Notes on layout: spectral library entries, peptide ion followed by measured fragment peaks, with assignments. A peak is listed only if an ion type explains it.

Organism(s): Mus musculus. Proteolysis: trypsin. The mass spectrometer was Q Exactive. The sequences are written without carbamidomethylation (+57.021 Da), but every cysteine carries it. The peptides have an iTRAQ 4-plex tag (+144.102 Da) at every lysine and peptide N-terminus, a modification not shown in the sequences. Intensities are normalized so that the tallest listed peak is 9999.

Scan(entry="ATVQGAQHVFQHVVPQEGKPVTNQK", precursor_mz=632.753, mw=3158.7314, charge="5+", m_z=[110.071, 145.108, 226.119, 291.215, 388.267, 402.247, 416.263, 469.252, 518.787, 533.321, 544.325, 592.322, 601.339, 634.365, 644.877, 656.347, 672.380, 684.379, 700.395, 757.433, 800.439, 830.485], ab=[9999, 2556, 831, 4631, 647, 666, 940, 4091, 2754, 807, 666, 1961, 1495, 1267, 725, 2812, 941, 1382, 837, 2309, 2071, 2519], ion=["immonium H", "cleaved tag", "internal-PQ", "y1", "a3", "y2-NH3", "b3", "b8²⁺", "b9²⁺", "y3", "b4", "b10²⁺", "b5", "y4", "y9²⁺", "b11²⁺", "b6", "internal-PQEGK", "y10-NH3²⁺", "y11²⁺", "b7", "y6"])
Confidence in the match: confident

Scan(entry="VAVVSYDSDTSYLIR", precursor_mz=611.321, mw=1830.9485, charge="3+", m_z=[136.076, 145.108, 175.119, 288.202, 315.214, 386.289, 414.283, 513.353, 564.351, 582.373, 600.384, 651.384, 752.433, 954.493], ab=[9999, 1733, 4084, 1463, 1537, 1284, 4897, 2181, 1627, 2430, 1279, 2290, 2468, 1722], ion=["immonium Y", "cleaved tag", "y1", "y2", "b2", "a3", "b3", "b4", "y4", "b5-H2O", "b5", "y5", "y6", "y8"])
Confidence in the match: confident

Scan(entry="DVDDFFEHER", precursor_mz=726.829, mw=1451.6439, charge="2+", m_z=[110.071, 120.081, 145.108, 175.119, 232.141, 260.136, 267.108, 331.209, 424.194, 441.221, 474.232, 589.259, 717.330, 736.330, 864.399, 979.428, 1094.453], ab=[4815, 3138, 5443, 9999, 5245, 6343, 2022, 6492, 1871, 2987, 3018, 4675, 1501, 1662, 5136, 2904, 1995], ion=["immonium H", "immonium F", "cleaved tag", "y1", "a1", "b1", "internal-EH", "a2", "y3-NH3", "y3", "b3", "b4", "y5", "b5", "y6", "y7", "y8"])
Confidence in the match: confident